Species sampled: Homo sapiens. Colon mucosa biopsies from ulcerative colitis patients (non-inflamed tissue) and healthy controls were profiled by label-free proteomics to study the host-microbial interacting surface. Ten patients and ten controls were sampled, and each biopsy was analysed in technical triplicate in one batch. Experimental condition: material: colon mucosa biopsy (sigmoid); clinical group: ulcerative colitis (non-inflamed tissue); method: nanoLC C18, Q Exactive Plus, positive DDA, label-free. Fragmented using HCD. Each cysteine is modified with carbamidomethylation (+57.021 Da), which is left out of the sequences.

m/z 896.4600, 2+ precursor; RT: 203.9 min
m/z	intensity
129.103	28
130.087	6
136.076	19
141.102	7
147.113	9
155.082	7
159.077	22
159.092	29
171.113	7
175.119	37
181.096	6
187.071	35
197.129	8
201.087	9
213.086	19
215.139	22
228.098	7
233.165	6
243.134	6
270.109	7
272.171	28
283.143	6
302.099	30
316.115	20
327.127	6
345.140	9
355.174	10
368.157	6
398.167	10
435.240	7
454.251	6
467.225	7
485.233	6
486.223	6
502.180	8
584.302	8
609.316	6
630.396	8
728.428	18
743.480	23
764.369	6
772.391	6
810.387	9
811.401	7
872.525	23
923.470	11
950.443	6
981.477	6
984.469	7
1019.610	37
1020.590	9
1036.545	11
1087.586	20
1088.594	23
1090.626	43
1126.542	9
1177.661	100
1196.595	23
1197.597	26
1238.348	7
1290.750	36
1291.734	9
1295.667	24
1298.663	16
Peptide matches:
#1 GEDAEISAFELQTILR, probability 0.99
Formula: C78H126N20O28
Mass error: +0.2 ppm
Explained intensity: 39%
Precursor neutral mass: 1790.905 Da
Peak assignments: {"y10+": 1177.661, "y9+": 1090.626, "y1+": 175.119, "y11+": 1290.750, "b2+": 187.071, "b3+": 302.099, "y7+": 872.525, "y6+": 743.480, "a2+": 159.077, "int. EDA": 316.115, "y5+": 630.396, "b5+": 502.180}